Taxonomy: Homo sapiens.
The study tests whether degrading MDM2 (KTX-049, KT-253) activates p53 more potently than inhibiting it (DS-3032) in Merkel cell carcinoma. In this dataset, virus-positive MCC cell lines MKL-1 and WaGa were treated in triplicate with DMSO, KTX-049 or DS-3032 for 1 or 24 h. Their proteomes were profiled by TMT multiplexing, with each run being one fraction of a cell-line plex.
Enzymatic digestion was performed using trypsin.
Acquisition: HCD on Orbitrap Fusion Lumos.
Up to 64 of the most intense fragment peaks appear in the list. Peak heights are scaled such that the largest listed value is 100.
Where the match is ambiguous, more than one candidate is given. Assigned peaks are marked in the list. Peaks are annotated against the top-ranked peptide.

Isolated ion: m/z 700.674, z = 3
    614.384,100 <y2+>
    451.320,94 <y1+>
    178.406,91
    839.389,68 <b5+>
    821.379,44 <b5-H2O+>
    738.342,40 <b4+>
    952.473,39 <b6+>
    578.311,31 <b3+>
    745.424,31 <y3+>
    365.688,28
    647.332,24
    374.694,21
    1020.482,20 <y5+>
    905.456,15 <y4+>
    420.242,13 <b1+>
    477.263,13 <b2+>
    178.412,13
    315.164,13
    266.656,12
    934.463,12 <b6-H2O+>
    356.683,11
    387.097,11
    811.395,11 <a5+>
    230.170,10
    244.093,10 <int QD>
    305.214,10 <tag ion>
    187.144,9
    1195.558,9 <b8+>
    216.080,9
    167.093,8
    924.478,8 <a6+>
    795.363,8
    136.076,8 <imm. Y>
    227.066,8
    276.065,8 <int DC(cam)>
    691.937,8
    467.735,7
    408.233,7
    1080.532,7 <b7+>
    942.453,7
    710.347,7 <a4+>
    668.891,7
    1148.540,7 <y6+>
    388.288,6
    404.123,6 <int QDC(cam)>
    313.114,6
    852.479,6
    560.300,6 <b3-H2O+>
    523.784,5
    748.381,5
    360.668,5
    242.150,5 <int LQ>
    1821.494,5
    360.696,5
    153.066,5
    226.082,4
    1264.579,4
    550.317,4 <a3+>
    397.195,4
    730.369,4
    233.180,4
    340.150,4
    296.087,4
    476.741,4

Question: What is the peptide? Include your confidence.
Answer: (tmtpro)-DGTC(cam)TLQDC(cam)MYK(tmtpro) - 0.99

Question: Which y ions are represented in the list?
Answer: y1, y2, y3, y4, y5 and y6.

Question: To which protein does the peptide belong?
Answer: RNA polymerase II elongation factor ELL (ELL, P55199), residues 256 to 267.

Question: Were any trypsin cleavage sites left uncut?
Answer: Zero missed sites.

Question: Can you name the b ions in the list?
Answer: b1, b2, b3, b4, b5, b6, b7 and b8.